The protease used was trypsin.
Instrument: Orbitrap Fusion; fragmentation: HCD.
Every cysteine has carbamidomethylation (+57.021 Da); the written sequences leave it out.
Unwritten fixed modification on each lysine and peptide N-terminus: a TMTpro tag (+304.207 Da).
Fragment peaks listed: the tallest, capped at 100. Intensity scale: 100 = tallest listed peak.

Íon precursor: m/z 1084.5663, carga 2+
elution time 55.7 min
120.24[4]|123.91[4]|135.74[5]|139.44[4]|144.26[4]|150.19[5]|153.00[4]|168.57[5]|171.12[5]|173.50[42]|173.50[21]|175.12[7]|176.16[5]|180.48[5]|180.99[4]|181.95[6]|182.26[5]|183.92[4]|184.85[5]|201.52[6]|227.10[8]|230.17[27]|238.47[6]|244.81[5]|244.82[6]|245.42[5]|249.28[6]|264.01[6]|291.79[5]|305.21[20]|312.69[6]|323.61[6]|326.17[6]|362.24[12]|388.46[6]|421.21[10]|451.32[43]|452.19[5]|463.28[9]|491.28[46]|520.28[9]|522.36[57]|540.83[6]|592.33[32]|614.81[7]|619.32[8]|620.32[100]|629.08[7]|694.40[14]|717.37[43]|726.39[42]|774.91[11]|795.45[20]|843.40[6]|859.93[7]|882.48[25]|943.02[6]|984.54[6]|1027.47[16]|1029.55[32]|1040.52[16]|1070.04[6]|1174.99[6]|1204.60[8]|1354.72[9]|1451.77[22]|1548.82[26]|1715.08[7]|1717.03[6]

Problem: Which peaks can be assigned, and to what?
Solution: 451.32 [y1], 522.36 [y2], 694.40 [y4], 795.45 [y5], 882.48 [y6], 1029.55 [y7], 1354.72 [y10], 1451.77 [y11], 726.39 [y11 2+], 1548.82 [y12], 774.91 [y12 2+], 362.24 [b1], 491.28 [b2], 620.32 [b3], 717.37 [b4], 1040.52 [b7], 463.28 [a2], 592.33 [a3], 227.10 [EP internal], 326.17 [PEV internal], 421.21 [EPPP internal], 520.28 [PPPEV internal], 305.21 [tag ion]

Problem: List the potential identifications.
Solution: GEEPPPEVFSTGDAK, high, 99%

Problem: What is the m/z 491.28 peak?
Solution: m/z 491.28 corresponds to b2, i.e. the first 2 residues (GE), charge 1+.

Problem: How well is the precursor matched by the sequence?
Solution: The m/z should be 1084.5720 in theory, so the error is -5.2 ppm.

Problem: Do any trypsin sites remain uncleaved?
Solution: No site was missed.